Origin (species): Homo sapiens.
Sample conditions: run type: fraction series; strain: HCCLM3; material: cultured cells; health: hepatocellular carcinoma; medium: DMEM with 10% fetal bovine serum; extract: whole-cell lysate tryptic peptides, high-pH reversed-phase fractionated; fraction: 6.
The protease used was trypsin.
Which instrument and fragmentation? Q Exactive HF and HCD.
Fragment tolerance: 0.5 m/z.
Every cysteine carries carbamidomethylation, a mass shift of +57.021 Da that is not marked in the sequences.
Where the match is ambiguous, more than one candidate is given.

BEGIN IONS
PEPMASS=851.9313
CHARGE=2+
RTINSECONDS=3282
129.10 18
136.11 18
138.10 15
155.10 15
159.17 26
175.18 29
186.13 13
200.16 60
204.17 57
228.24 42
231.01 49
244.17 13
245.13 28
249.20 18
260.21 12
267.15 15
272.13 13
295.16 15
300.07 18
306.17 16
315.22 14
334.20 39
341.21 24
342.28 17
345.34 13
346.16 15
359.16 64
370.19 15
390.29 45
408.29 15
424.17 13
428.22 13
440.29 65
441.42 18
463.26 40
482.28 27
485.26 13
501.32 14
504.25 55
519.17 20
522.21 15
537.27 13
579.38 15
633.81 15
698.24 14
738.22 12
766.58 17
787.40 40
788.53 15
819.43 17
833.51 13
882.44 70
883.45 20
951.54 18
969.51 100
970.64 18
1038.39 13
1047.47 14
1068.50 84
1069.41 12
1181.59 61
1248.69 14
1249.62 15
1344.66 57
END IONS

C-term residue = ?
R, that is, arginine.

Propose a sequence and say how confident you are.
NLMYLVSPSSEHLGR (prob. 0.99)

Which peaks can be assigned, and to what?
136.11: immonium Y
175.18: y1
200.16: a2
228.24: b2
341.21: b3-H2O
345.34: y3
359.16: b3
482.28: y4
485.26: y9^2
504.25: b4-H2O
522.21: b4
698.24: y6
882.44: y8
883.45: y8+i
969.51: y9
970.64: y9+i
1068.50: y10
1069.41: y10+i
1181.59: y11
1344.66: y12

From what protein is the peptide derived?
Beclin 1-associated autophagy-related key regulator (ATG14, Q6ZNE5), residues 377 to 391.

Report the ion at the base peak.
That's y9 at m/z 969.51, in other words the last 9 residues (SPSSEHLGR), charge 1+.